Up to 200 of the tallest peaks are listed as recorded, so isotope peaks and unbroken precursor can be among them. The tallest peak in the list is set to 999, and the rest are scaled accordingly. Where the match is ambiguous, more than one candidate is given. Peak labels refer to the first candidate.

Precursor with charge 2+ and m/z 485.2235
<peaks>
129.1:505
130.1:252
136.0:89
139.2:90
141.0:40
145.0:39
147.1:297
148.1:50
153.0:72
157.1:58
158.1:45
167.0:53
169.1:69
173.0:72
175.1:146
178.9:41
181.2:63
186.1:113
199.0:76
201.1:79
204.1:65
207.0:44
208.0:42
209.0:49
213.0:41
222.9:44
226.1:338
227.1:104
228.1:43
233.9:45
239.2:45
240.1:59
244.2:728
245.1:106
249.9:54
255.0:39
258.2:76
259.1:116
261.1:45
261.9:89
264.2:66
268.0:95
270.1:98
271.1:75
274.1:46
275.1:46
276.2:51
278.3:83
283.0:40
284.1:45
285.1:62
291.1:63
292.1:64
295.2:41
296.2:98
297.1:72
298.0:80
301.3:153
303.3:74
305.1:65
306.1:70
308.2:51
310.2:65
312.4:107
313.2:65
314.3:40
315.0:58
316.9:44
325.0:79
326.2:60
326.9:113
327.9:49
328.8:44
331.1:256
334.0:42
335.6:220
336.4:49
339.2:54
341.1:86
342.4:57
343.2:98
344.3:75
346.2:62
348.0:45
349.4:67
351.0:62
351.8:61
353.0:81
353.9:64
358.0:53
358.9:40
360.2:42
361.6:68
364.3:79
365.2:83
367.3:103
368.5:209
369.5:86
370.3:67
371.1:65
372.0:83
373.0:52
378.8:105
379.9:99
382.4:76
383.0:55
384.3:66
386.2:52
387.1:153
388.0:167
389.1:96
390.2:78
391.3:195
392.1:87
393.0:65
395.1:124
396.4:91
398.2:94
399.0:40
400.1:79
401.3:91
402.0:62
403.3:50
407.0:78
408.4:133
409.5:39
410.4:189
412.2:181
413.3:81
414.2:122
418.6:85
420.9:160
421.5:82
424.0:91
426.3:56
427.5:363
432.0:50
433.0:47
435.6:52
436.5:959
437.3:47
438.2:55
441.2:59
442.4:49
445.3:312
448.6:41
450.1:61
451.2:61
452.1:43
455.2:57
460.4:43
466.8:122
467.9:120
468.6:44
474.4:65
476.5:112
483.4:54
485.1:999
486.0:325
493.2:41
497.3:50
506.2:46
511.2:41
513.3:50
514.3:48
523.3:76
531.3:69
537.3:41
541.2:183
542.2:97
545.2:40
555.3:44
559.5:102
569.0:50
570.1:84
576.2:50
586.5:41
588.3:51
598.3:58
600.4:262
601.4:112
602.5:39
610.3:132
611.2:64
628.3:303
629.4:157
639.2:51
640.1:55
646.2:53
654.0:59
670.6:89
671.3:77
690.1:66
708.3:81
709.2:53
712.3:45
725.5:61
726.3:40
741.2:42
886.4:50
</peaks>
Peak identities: y(1) 147.1; y(2) 261.9; b(2) 186.1; b(4) 427.5; b(5) 541.2; b(6) 708.3; y(1)-H2O 129.1; y(3)-H3PO4 331.1; y(4)-H3PO4 445.3; b(2)-NH3 169.1; b(3)-H2O 296.2; b(6)-H3PO4 610.3; prec-H3PO4^2 436.5; prec-H2O^2 476.5; b(6)-H3PO4 isotope 611.2
Peptide: QGKINS(+79.97)DK, 99%
Molecular formula: C36H65N12O17P | Theoretical neutral mass: 968.4328 Da | Bond coverage: 5 of 7 | Precursor neutral mass: 968.432 Da

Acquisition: Organism of origin: Mus musculus. Acquired on Orbitrap Fusion Lumos. Fragment m/z values are accurate only to about 0.5.